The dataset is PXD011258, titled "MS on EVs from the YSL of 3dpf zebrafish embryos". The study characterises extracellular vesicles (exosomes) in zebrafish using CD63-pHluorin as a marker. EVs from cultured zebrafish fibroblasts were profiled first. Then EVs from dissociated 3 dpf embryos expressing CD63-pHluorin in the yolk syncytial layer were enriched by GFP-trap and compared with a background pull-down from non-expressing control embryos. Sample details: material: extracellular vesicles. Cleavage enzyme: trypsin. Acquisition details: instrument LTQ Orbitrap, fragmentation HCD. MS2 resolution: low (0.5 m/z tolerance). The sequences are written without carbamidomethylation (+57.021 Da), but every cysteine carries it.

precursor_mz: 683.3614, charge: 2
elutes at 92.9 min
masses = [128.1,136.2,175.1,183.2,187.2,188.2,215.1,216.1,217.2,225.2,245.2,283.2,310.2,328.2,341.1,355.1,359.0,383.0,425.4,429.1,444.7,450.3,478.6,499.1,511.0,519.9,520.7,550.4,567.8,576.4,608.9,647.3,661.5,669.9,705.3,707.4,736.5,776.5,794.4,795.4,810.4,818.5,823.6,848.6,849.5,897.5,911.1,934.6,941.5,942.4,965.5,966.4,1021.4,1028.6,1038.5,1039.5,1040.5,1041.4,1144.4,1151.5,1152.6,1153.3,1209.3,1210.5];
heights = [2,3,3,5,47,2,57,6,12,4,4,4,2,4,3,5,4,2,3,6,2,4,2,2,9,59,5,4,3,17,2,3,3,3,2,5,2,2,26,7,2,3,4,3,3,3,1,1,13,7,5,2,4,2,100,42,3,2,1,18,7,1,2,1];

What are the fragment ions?
175.1,y1
187.2,a2
215.1,b2
310.2,b3-H2O
328.2,b3
425.4,b4
450.3,y3
511.0,y8-H2O²⁺
519.9,y8²⁺
576.4,y9²⁺
707.4,y5
776.5,y6-H2O
794.4,y6
795.4,y6+i
941.5,y7
942.4,y7+i
1021.4,y8-NH3
1038.5,y8
1039.5,y8+i
1151.5,y9
1152.6,y9+i

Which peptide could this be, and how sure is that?
TILPFSQEFQR
Certainty: 99%

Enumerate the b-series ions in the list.
b2, b3 and b4.

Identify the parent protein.
Cytoplasmic FMR1-interacting protein 1 homolog (cyfip1, Q90YM8), residues 867 to 877.